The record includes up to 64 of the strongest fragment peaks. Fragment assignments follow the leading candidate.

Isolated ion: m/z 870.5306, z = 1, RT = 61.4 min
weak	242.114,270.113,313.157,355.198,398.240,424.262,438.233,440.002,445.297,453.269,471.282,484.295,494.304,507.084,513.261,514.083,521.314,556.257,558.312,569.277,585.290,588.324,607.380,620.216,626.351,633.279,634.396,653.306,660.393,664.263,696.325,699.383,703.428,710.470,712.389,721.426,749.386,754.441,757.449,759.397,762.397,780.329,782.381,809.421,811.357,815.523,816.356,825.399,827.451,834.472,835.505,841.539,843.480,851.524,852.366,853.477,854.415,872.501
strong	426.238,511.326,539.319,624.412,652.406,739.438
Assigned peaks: 445.297 [y_4], 660.393 [y_7], 757.449 [y_8], 355.198 [b_4], 426.238 [b_5], 539.319 [b_6], 652.406 [b_7], 739.438 [b_8], 521.314 [b_6-H2O], 634.396 [b_7-H2O], 721.426 [b_8-H2O], 398.240 [a_5], 511.326 [a_6], 624.412 [a_7], 242.114 [internal PSG], 313.157 [internal PSGA]
Best hit: LPSGAILSL (prob. 0.99)
Elemental formula: C40H71N9O12
Calculated monoisotopic mass: 869.5222 Da
Precursor mass error: +1.3 ppm
Bonds covered: 7 of 8
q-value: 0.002
Protein: ER membrane protein complex subunit 1 (EMC1, Q8N766)
Residues: 865-873
Order not shown by the fragments: S3-G4

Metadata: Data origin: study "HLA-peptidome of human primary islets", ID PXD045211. The material is from Homo sapiens. Note that the peptides were measured with no protease digestion. Spectra were acquired on timsTOF SCP.